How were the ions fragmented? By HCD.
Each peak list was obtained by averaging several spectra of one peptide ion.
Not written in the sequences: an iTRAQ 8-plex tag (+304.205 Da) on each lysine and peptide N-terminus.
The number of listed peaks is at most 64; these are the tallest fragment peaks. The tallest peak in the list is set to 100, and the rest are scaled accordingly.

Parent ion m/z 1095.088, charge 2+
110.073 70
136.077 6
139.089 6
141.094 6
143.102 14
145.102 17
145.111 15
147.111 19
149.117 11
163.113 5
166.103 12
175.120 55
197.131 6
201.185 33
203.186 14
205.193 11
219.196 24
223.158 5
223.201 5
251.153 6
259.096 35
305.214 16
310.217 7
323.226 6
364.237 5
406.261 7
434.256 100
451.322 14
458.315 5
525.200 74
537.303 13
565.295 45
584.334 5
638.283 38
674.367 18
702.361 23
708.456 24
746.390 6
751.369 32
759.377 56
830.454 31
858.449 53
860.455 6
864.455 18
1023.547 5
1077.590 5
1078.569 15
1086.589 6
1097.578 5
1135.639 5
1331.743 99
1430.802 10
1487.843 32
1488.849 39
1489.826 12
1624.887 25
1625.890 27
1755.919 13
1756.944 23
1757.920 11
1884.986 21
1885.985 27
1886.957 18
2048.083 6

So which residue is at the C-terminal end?
R = arginine.

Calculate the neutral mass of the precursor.
The neutral mass is 2188.161 Da, from (m/z − 1.00728) × 2.

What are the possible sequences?
- EMHGVPVIYLSQLNER (confident, 99%)

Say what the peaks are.
110.073 → immonium H
136.077 → immonium Y
175.120 → y1
197.131 → VP internal
305.214 → cleaved tag
310.217 → PVI internal
406.261 → a1
434.256 → b1
537.303 → a2
565.295 → b2
584.334 → b8^2
674.367 → a3
702.361 → b3
746.390 → y6
759.377 → b4
830.454 → a5
858.449 → b5
1086.589 → p-17^2
1135.639 → y9
1331.743 → y11
1430.802 → y12
1487.843 → y13
1488.849 → y13 isotope
1624.887 → y14
1625.890 → y14 isotope
1755.919 → y15
1756.944 → y15 isotope
1757.920 → y15 2nd isotope
1885.985 → b14

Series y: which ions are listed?
y1, y6, y9, y11, y12, y13, y14 and y15.

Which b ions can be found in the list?
b1, b2, b3, b4, b5, b8 and b14.

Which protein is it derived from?
UDP-N-acetylmuramoyl-L-alanyl-D-glutamate--2,6-diaminopimelate ligase (murE, P22188), residues 78 to 93.